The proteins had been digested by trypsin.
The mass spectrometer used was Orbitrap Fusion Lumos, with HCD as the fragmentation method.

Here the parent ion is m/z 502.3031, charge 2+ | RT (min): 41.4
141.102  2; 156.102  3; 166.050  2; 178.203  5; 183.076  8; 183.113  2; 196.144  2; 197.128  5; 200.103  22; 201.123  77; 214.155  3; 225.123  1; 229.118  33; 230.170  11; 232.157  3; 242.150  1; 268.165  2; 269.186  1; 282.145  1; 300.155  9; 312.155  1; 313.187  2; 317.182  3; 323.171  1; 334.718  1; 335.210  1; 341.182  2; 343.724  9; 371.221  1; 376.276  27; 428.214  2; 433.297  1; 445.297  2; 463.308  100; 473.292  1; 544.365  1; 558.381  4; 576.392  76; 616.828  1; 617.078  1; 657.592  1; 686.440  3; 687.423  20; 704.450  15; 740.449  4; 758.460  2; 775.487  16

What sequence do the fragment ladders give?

Charge 2+ and m/z 502.3031 put the neutral mass of the precursor at 1002.592 Da.

y ladder as read from the C-terminus, with water plus a proton (19.018) as the base:
y1 376.276: +357.258 = K(+229.16)
y2 463.308: +87.032 = S
y3 576.392: +113.084 = L/I
y4 704.450: +128.058 = Q
y5 775.487: +71.037 = A
From the last y ion to the intact peptide (MH+): 228.11 = a gap that may be D + L/I, or E + V, or M + P (this step gives no order)

For the b series, read from the N-terminus and start from a proton (1.007):
b2 229.118: +228.111 = a gap that may be D + L/I, or E + V, or M + P (this step gives no order)
b3 300.155: +71.037 = A
b4 428.214: +128.059 = Q
The gap from the last b ion to the whole peptide (MH+, less water) is 557.37, which corresponds to a gap of unknown composition

From these steps alone: [228.111]AQLSK(+229.16). Mass does not tell L from I, so L stands for either.

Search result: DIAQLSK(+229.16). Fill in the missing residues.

The gap of 228.111 is DI, calculated 228.111.
Total: 1002.591 Da calculated, 1002.592 Da from the precursor.

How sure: firm, 98%
Peaks accounted for: 200.103 is AQ internal, 201.123 is a(2), 214.155 is QL-CO internal, 229.118 is b(2), 230.170 is intact tag, 242.150 is QL internal, 282.145 is b(3)-H2O, 300.155 is b(3), 313.187 is IAQ internal, 343.724 is y(4)-H2O^2+, 376.276 is y(1), 428.214 is b(4), 445.297 is y(2)-H2O, 463.308 is y(2), 558.381 is y(3)-H2O, 576.392 is y(3), 686.440 is y(4)-H2O, 687.423 is y(4)-NH3, 704.450 is y(4), 758.460 is y(5)-NH3, 775.487 is y(5)